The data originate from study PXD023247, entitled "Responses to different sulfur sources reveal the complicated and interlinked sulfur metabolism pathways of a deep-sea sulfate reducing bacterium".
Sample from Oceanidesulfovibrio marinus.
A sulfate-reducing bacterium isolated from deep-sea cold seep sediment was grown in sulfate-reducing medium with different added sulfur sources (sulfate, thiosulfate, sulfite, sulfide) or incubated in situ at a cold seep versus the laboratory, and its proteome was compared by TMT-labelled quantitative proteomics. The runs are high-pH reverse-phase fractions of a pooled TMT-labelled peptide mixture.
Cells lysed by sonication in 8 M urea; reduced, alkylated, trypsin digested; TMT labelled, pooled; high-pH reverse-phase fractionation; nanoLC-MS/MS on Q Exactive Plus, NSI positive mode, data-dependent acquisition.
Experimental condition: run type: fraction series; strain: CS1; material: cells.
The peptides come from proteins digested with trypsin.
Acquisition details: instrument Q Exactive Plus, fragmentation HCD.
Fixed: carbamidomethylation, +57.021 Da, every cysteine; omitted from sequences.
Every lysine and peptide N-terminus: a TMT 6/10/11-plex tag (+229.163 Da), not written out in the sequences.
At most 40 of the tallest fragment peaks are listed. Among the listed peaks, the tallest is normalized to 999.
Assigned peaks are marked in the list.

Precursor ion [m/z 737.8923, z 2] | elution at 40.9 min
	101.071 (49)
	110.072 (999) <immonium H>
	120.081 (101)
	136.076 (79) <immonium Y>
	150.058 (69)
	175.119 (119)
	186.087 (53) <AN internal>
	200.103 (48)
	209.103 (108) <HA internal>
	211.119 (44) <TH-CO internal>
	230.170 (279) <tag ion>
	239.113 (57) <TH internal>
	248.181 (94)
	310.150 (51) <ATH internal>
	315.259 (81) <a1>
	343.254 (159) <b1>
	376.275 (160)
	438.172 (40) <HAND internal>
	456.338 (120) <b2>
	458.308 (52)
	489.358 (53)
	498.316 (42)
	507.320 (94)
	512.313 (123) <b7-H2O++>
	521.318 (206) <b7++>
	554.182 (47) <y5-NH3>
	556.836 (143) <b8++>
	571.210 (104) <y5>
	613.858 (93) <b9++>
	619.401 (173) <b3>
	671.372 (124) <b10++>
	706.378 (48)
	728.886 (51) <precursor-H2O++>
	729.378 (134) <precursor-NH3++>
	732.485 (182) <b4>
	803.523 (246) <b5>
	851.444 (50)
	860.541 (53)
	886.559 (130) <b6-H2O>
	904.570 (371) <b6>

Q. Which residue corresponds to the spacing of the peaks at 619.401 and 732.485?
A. Gap of 113.084 observed, consistent with residue mass 113.084 for leucine or isoleucine (L/I).

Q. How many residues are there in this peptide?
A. The peptide has 11 residues.

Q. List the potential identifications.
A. ILYIATHANDD - 99%

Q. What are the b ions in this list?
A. b1, b2, b3, b4, b5, b6, b7, b8, b9 and b10.